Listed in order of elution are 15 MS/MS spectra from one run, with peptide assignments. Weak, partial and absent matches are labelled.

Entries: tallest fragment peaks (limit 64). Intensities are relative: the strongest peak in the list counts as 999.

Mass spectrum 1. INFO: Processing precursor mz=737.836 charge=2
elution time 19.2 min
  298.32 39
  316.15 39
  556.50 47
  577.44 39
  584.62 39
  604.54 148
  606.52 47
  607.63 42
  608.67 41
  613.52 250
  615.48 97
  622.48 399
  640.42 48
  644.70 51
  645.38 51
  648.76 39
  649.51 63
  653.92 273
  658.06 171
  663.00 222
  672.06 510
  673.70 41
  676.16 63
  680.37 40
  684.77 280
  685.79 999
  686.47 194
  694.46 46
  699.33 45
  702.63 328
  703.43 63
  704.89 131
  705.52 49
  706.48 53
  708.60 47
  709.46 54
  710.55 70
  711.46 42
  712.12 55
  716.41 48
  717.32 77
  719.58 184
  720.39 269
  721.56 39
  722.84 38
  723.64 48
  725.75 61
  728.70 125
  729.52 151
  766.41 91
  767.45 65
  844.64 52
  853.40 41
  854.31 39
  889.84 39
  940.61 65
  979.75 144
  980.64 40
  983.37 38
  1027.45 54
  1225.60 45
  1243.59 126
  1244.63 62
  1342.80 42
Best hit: [+57.0215]-ISHELESSSSEVN, 0.30; alternatively ISH[+57.0215]ELESSSSEVN, 0.20; alternatively ISHELE[+57.0215]SSSSEVN, 0.10; alternatively ISHE[+57.0215]LESSSSEVN, 0.05
Same sequence; the site is what is uncertain.
Annotation (first sequence): 622.48 [y6]; 709.46 [y7]; 766.41 [b6]; 853.40 [b7]; 940.61 [b8]; 1027.45 [b9]; 1243.59 [b11]; 1342.80 [b12]; 672.06 [b12²⁺]; 1225.60 [b11-H2O]; 613.52 [b11-H2O²⁺]; 663.00 [b12-H2O²⁺]; 728.70 [precursor-H2O²⁺]; 1244.63 [b11 M+1]

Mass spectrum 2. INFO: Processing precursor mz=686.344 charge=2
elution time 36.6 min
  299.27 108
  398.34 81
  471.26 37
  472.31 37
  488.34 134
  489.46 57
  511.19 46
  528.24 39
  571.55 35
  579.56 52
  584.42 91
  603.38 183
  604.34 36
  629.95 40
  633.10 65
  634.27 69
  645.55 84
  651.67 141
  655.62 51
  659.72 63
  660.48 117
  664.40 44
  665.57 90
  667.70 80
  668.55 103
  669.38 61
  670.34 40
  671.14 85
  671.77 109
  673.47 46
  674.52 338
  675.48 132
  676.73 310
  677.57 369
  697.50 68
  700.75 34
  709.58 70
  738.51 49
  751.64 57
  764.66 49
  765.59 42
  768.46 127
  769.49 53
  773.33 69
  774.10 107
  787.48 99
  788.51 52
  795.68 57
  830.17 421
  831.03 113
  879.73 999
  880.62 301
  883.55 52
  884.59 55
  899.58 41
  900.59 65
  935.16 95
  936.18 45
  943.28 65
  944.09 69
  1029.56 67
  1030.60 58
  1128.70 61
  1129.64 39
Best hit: NQVELIADPESR as its M+1 isotope, 0.60; alternatively N[+0.9840]QVELIADPESR, 0.20; alternatively NQ[+0.9840]VELIADPESR, 0.10
Annotation (first sequence): 488.34 [y4]; 603.38 [y5]; 674.52 [y6]; 787.48 [y7]; 900.59 [y8]; 1029.56 [y9]; 1128.70 [y10]; 584.42 [b5]; 697.50 [b6]; 768.46 [b7]; 676.73 [precursor-H2O²⁺]; 489.46 [y4 M+1]; 604.34 [y5 M+1]; 675.48 [y6 M+1]; 788.51 [y7 M+1]; 1129.64 [y10 M+1]

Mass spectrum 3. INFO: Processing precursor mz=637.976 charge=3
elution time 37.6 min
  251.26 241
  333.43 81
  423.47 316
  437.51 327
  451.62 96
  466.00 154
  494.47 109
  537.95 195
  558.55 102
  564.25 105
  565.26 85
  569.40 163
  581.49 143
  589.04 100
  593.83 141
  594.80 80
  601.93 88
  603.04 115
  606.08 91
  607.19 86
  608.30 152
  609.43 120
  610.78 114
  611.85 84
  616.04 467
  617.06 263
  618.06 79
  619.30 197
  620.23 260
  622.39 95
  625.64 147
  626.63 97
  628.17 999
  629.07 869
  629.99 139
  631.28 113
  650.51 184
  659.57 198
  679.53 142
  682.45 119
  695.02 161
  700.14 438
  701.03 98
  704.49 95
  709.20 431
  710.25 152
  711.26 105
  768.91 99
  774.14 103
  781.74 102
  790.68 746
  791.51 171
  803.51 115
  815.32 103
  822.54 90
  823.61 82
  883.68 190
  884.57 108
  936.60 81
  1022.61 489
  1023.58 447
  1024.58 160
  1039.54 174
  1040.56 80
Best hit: FVRFEH[+57.0215]GGQDSVYWK, 0.55; alternatively [+57.0215]-FVRFEHGGQDSVYWK, 0.10
Same sequence; the site is what is uncertain.
Annotation (first sequence): 682.45 [y5]; 1039.54 [y9]; 679.53 [b5]; 437.51 [b6²⁺]; 466.00 [b7²⁺]; 494.47 [b8²⁺]; 558.55 [b9²⁺]; 616.04 [b10²⁺]; 659.57 [b11²⁺]; 709.20 [b12²⁺]; 790.68 [b13²⁺]; 883.68 [b14²⁺]; 1040.56 [y9 M+1]

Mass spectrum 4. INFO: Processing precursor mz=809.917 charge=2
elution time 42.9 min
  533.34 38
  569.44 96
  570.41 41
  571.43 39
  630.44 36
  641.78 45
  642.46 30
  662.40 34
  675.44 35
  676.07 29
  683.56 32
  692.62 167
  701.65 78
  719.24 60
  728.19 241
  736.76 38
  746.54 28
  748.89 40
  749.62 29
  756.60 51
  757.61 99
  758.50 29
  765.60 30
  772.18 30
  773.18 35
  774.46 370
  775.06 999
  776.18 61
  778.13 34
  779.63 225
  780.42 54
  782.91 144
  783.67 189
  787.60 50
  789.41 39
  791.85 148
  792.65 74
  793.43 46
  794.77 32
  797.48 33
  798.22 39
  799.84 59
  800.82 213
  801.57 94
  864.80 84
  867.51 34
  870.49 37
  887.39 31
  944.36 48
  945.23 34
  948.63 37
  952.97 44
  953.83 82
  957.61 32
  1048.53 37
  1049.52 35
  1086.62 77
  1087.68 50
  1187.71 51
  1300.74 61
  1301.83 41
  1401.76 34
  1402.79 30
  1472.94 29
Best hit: AQSVID[+57.0215]KASETLTAQ, 0.35; alternatively [+57.0215]-AQSVIDKASETLTAQ, 0.30
Same sequence; the site is what is uncertain.
Annotation (first sequence): 533.34 [y5]; 662.40 [y6]; 948.63 [y9]; 774.46 [y14²⁺]; 870.49 [b8]; 957.61 [b9]; 1086.62 [b10]; 1187.71 [b11]; 1300.74 [b12]; 1472.94 [b14]; 692.62 [b13-H2O²⁺]; 728.19 [b14-H2O²⁺]; 800.82 [precursor-H2O²⁺]; 1087.68 [b10 M+1]; 1301.83 [b12 M+1]

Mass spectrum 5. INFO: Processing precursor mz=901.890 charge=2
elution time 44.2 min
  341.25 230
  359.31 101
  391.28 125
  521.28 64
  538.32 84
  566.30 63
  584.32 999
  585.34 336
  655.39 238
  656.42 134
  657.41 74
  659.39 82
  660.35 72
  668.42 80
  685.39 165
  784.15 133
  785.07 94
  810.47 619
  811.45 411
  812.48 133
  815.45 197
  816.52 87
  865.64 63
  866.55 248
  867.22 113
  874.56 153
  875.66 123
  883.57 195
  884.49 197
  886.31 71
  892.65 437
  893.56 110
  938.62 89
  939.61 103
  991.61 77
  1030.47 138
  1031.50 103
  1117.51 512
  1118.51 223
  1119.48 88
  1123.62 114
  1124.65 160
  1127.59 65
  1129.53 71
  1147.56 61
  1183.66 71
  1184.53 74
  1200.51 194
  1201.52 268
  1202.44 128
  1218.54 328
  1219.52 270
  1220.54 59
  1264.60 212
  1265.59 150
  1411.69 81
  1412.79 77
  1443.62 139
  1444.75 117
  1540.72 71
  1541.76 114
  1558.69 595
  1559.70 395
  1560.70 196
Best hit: FNEFFSQSC[+57.0215]APGADPK as its M+1 isotope, 0.90
Elemental formula: C80H112N20O26S
Explained intensity: 66%
Order not fixed by the main ion series: F1-E3, Q7-S8, P11-A13, P15-K16
Annotation: 359.31 [y3]; 584.32 [y6]; 655.39 [y7]; 815.45 [y8]; 1030.47 [y10]; 1117.51 [y11]; 1264.60 [y12]; 1411.69 [y13]; 391.28 [b3]; 538.32 [b4]; 685.39 [b5]; 1147.56 [b9]; 1218.54 [b10]; 1443.62 [b13]; 1558.69 [b14]; 341.25 [y3-H2O]; 566.30 [y6-H2O]; 884.49 [y9-H2O]; 521.28 [b4-NH3]; 668.42 [b5-NH3]; 1129.53 [b9-H2O]; 1200.51 [b10-H2O]; 1201.52 [b10-NH3]; 892.65 [precursor-H2O²⁺]; 585.34 [y6 M+1]; 656.42 [y7 M+1]; 816.52 [y8 M+1]; 1031.50 [y10 M+1]; 1118.51 [y11 M+1]; 1202.44 [b10-NH3 M+1]; 1219.52 [b10 M+1]; 1265.59 [y12 M+1]; 1412.79 [y13 M+1]; 1444.75 [b13 M+1]; 1559.70 [b14 M+1]

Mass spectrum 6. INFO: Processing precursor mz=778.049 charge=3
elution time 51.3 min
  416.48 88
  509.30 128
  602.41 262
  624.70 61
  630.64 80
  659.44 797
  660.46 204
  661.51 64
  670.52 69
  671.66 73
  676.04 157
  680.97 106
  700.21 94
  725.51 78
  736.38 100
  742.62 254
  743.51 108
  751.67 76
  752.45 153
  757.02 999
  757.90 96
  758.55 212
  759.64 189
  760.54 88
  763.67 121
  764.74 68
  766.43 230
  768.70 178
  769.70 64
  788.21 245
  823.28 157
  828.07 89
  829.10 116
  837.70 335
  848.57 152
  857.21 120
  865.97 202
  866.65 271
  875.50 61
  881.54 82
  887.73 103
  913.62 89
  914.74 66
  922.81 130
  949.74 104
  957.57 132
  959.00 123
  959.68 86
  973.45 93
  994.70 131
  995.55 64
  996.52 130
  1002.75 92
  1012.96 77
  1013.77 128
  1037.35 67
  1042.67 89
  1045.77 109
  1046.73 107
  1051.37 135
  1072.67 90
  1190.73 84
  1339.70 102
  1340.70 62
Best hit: AAVSC[+57.0215]LWGKVNSD[+57.0215]EVGGEALGR, 0.50; alternatively AAVSC[+57.0215]LWGKVNSDE[+57.0215]VGGEALGR, 0.20
Same sequence; the site is what is uncertain.
Annotation (first sequence): 416.48 [y4]; 659.44 [y7]; 758.55 [y8]; 922.81 [y17²⁺]; 1002.75 [y18²⁺]; 973.45 [b9]; 1072.67 [b10]; 788.21 [b14²⁺]; 837.70 [b15²⁺]; 959.00 [b18²⁺]; 994.70 [b19²⁺]; 1051.37 [b20²⁺]; 602.41 [y6 or b6]; 857.21 [b16-H2O²⁺ or y16-H2O²⁺]; 865.97 [y16²⁺ or b16²⁺]; 660.46 [y7 M+1]

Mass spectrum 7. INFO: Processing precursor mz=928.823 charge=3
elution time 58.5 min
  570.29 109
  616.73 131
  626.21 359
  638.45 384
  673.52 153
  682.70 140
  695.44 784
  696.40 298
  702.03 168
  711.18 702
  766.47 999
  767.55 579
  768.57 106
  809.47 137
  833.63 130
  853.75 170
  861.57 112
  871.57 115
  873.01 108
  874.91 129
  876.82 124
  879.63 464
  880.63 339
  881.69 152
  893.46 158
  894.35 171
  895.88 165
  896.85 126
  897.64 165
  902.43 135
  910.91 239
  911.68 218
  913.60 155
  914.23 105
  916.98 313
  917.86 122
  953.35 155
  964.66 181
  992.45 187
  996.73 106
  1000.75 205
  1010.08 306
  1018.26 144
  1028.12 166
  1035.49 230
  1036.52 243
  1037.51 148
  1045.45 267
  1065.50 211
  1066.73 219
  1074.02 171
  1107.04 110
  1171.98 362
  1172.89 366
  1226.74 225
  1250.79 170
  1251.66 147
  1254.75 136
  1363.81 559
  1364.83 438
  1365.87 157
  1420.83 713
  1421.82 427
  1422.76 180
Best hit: GPASEPN[+0.9840]RLLSQLPSGNWIAGPAHTGR, 0.70; alternatively GPASEPNRLLSQ[+0.9840]LPSGNWIAGPAHTGR, 0.10; alternatively GPASEPNRLLSQLPSGN[+0.9840]WIAGPAHTGR, 0.05
Annotation (first sequence): 638.45 [y6]; 695.44 [y7]; 766.47 [y8]; 879.63 [y9]; 1420.83 [y14]; 711.18 [y14²⁺]; 1171.98 [y22²⁺]; 1010.08 [b19²⁺]; 1226.74 [b24²⁺]; 861.57 [y9-H2O]; 1036.52 [b10 or b20-H2O²⁺]; 696.40 [y7 M+1]; 1421.82 [y14 M+1]

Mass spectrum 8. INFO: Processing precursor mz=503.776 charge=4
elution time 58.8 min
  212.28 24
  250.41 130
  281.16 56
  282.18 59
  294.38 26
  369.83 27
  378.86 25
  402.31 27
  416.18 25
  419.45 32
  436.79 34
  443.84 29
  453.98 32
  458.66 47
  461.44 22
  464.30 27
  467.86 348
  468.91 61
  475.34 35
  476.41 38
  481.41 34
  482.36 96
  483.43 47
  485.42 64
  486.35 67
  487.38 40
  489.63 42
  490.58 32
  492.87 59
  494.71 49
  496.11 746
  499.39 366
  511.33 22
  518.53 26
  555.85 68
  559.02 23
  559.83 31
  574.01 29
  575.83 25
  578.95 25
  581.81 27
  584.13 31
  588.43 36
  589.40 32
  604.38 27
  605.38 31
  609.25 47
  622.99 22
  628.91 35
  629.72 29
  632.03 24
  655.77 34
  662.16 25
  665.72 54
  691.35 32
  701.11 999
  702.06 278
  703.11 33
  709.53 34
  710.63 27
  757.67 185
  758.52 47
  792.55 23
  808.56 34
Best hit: [+57.0215]-SLHTLFGDKLC[+57.0215]AIPNLR, 0.55; alternatively SLH[+57.0215]TLFGDKLC[+57.0215]AIPNLR, 0.15
Same sequence; the site is what is uncertain.
Annotation (first sequence): 402.31 [y3]; 250.41 [y4²⁺]; 496.11 [b4]; 609.25 [b5]; 701.11 [b12²⁺]; 467.86 [b12³⁺]; 757.67 [b13²⁺]; 482.36 [y4-NH3]

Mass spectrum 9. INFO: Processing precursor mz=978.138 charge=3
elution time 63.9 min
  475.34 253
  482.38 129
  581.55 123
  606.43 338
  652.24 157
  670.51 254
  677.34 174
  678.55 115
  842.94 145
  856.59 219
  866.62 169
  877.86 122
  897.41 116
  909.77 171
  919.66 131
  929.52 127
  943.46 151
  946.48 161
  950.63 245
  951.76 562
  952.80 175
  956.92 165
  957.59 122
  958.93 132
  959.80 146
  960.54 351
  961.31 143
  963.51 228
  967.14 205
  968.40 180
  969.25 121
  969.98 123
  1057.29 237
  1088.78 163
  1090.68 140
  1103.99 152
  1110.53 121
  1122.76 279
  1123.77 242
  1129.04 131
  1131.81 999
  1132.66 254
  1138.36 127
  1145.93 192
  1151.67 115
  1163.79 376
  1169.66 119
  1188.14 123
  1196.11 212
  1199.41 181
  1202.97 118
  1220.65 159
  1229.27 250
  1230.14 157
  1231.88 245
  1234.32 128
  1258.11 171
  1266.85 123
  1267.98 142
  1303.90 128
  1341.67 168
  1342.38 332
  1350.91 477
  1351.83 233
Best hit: EVAVASLPQQDQTLSQGTQC[+57.0215]LAMGWGR as its M+1 isotope, 0.45; alternatively EVAVASLPQQ[+0.9840]DQTLSQGTQC[+57.0215]LAMGWGR, 0.15; alternatively EVAVASLPQ[+0.9840]QDQTLSQGTQC[+57.0215]LAMGWGR, 0.15; alternatively EVAVASLPQQDQTLSQGTQ[+0.9840]C[+57.0215]LAMGWGR, 0.05
Annotation (first sequence): 475.34 [y4]; 606.43 [y5]; 677.34 [y6]; 950.63 [y8]; 897.41 [y16²⁺]; 1131.81 [y20²⁺]; 1188.14 [y21²⁺]; 1231.88 [y22²⁺]; 670.51 [b7]; 1266.85 [b12]; 1163.79 [b22²⁺]; 1229.27 [b23²⁺]; 1350.91 [b25²⁺]

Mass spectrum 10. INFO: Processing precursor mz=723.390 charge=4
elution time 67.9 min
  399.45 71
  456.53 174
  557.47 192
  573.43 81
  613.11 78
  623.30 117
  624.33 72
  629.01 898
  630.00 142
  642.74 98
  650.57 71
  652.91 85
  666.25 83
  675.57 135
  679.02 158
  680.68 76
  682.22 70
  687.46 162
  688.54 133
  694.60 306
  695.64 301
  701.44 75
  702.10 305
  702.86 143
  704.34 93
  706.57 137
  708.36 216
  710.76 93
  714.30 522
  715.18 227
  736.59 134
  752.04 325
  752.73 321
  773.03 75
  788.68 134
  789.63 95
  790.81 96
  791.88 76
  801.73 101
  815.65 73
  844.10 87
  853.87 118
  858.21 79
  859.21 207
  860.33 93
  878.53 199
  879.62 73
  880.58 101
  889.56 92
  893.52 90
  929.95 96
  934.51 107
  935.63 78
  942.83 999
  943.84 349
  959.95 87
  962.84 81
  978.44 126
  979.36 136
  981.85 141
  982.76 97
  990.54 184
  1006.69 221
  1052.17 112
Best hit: KLGESC[+57.0215]IFAPAN[+0.9840]VTSEKEIQAALTLAK, 0.50; alternatively KLGESC[+57.0215]IFAPANVTSEKEIQAALTLAK as its M+1 isotope, 0.30
Annotation (first sequence): 687.46 [y7]; 815.65 [y8]; 701.44 [y13²⁺]; 752.04 [y14²⁺]; 801.73 [y15²⁺]; 1052.17 [y20²⁺]; 675.57 [b6]; 788.68 [b7]; 1006.69 [b9]; 853.87 [b16²⁺]

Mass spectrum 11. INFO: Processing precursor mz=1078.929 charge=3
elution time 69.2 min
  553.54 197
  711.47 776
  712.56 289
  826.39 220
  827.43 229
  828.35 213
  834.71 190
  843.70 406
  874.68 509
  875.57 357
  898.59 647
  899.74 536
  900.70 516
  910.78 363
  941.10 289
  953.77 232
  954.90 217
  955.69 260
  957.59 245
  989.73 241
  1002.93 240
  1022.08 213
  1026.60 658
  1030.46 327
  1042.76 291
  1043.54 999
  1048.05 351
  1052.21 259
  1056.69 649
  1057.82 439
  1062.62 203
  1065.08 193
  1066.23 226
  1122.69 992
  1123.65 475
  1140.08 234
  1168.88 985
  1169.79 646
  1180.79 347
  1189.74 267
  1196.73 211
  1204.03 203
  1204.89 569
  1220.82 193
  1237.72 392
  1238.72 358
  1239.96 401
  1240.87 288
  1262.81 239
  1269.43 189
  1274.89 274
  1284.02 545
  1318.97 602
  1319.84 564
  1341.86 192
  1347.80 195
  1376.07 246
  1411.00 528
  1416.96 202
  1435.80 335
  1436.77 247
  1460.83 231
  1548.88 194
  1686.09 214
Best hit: KVADALASAAGHLDDLPGALSALSDLHAHKLR as its M+1 isotope, 0.90
Elemental formula: C141H233N43O44
Explained intensity: 38%
Order not fixed by the main ion series: K1-V2, A3-D4, A5-L6, A7-S8, H12-D14, P17-A19, S21-A22, L23-S24, L26-A28, H29-R32
Annotation: 553.54 [y4]; 874.68 [y7]; 989.73 [y8]; 1189.74 [y10]; 1347.80 [y12]; 1460.83 [y13]; 1686.09 [y16]; 843.70 [y16²⁺]; 957.59 [y18²⁺]; 1140.08 [y21²⁺]; 1168.88 [y22²⁺]; 1204.03 [y23²⁺]; 1239.96 [y24²⁺]; 1318.97 [y26²⁺]; 1411.00 [y28²⁺]; 941.10 [y28³⁺]; 1002.93 [y30³⁺]; 827.43 [b9]; 898.59 [b10]; 955.69 [b11]; 1435.80 [b15]; 1548.88 [b16]; 1180.79 [b25²⁺]; 834.71 [y16-H2O²⁺]; 1062.62 [y20-H2O²⁺]; 875.57 [y7 M+1]; 1436.77 [b15 M+1]

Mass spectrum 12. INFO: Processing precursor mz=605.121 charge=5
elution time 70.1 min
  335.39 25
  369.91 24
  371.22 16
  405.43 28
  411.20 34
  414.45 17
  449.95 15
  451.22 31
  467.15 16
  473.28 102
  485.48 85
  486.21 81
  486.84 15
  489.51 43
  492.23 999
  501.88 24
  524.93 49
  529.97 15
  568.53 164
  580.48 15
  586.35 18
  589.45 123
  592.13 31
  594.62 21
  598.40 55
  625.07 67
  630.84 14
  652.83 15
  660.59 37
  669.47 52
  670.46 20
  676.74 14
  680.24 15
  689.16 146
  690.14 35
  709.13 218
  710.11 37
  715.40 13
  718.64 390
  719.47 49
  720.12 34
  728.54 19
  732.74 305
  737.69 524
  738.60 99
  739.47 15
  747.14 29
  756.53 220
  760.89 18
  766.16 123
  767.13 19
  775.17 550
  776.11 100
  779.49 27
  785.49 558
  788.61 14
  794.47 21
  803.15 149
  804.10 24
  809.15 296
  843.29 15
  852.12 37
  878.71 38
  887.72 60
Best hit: KVADALASAAGHLDDLPGALSALSDLH[+57.0215]AHK, 0.25; alternatively KVADALASAAGHLDDLPGALSALSDLHAH[+57.0215]K, 0.25; alternatively KVADALASAAGHLDDLPGALSALSD[+57.0215]LHAHK, 0.15
Same sequence; the site is what is uncertain.
Annotation (first sequence): 689.16 [y13²⁺]; 737.69 [y14²⁺]; 709.13 [y20³⁺]; 732.74 [y21³⁺]; 785.49 [y23³⁺]; 809.15 [y24³⁺]; 485.48 [b5]; 598.40 [b6]; 669.47 [b7]; 756.53 [b8]; 718.64 [b15²⁺]; 775.17 [b16²⁺]; 887.72 [b19²⁺]; 766.16 [b16-H2O²⁺]; 568.53 [y10²⁺ or b18³⁺]; 670.46 [b7 M+1]

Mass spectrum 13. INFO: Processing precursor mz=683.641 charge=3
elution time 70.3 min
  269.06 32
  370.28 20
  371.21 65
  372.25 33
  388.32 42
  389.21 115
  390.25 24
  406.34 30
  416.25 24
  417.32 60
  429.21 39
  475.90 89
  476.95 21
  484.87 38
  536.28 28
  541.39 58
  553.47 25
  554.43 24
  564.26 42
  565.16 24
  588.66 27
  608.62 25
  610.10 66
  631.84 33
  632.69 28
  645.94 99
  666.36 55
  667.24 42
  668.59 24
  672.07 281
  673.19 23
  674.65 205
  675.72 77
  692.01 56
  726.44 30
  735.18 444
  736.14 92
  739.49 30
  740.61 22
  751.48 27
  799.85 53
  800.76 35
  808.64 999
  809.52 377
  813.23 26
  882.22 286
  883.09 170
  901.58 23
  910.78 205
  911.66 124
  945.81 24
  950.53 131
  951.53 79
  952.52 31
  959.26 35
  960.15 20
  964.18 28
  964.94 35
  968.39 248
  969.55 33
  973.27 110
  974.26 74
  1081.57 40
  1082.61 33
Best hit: NN[+0.9840]GFFSYHMPNWFGTTK, 0.70; alternatively NNGFFSYHMPN[+0.9840]WFGTTK, 0.10; alternatively N[+0.9840]NGFFSYHMPNWFGTTK, 0.05
Same sequence; the site is what is uncertain.
Annotation (first sequence): 406.34 [y4]; 739.49 [y6]; 950.53 [y8]; 1081.57 [y9]; 735.18 [y12²⁺]; 808.64 [y13²⁺]; 882.22 [y14²⁺]; 910.78 [y15²⁺]; 645.94 [y16³⁺]; 968.39 [b8]; 389.21 [y4-NH3]; 269.06 [b3-H2O]; 564.26 [b5-NH3]; 475.90 [y8²⁺ or b8-H2O²⁺]; 390.25 [y4-NH3 M+1]; 951.53 [y8 M+1]; 969.55 [b8 M+1]; 1082.61 [y9 M+1]

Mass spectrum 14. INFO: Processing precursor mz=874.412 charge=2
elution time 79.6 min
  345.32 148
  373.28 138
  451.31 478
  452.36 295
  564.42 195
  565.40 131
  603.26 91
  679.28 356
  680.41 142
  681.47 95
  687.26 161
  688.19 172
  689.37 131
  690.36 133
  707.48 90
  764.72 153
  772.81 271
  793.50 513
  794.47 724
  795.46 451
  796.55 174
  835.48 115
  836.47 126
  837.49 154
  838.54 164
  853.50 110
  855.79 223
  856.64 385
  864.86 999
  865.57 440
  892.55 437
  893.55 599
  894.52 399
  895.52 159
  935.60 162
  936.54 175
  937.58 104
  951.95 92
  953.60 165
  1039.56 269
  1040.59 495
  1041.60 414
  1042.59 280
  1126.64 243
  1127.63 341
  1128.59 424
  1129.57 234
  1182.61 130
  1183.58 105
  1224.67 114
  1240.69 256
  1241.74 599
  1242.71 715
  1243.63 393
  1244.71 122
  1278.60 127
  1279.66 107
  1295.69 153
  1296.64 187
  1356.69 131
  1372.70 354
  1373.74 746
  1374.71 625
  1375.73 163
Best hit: [+57.0215]-DMYVNTIGHREAER, 0.25; alternatively D[+57.0215]MYVNTIGHREAER, 0.05
Same sequence; the site is what is uncertain.
Annotation (first sequence): 1182.61 [y10]; 1373.74 [b11]; 836.47 [y7-H2O]; 837.49 [y7-NH3]; 1356.69 [b11-NH3]; 865.57 [precursor-H2O²⁺]; 1183.58 [y10 M+1]; 1374.71 [b11 M+1]

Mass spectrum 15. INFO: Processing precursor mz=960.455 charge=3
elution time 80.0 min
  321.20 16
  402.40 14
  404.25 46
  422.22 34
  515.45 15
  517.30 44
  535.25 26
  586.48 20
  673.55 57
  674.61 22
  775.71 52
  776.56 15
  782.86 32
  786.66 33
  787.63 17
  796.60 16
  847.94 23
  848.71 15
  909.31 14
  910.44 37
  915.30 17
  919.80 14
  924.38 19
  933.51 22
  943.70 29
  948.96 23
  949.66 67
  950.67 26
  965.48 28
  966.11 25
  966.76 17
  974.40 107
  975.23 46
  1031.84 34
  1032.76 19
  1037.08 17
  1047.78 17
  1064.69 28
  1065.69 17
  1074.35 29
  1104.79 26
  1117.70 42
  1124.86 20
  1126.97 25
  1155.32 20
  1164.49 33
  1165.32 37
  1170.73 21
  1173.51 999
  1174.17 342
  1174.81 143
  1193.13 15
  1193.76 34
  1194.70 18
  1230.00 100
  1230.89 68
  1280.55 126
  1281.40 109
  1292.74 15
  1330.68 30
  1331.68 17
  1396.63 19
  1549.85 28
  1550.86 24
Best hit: C[+57.0215]C[+57.0215]TLPE[+57.0215]DQRLPC[+57.0215]VEDYLSAILNR, 0.60; alternatively C[+57.0215]C[+57.0215]TLPED[+57.0215]QRLPC[+57.0215]VEDYLSAILNR, 0.25
Same sequence; the site is what is uncertain.
Annotation (first sequence): 402.40 [y3]; 515.45 [y4]; 586.48 [y5]; 673.55 [y6]; 786.66 [y7]; 949.66 [y8]; 1064.69 [y9]; 1193.76 [y10]; 1549.85 [y13]; 775.71 [y13²⁺]; 974.40 [y16²⁺]; 1031.84 [y17²⁺]; 1173.51 [y19²⁺]; 1230.00 [y20²⁺]; 1280.55 [y21²⁺]; 321.20 [b2]; 422.22 [b3]; 535.25 [b4]; 933.51 [b7]; 1330.68 [b10]; 966.11 [b15²⁺]; 404.25 [b3-H2O]; 517.30 [b4-H2O]; 1174.17 [b19-H2O²⁺]; 674.61 [y6 M+1]; 787.63 [y7 M+1]; 950.67 [y8 M+1]; 1065.69 [y9 M+1]; 1194.70 [y10 M+1]; 1331.68 [b10 M+1]; 1550.86 [y13 M+1]

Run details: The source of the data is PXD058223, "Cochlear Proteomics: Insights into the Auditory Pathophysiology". Material from Mus musculus was analysed. Conditions of this sample: strain: BALB/c; material: cochlea. Protein digestion was performed with trypsin. Run on LTQ Orbitrap Velos, fragmented with CID. The fragment scans are low resolution (about ±0.5 m/z).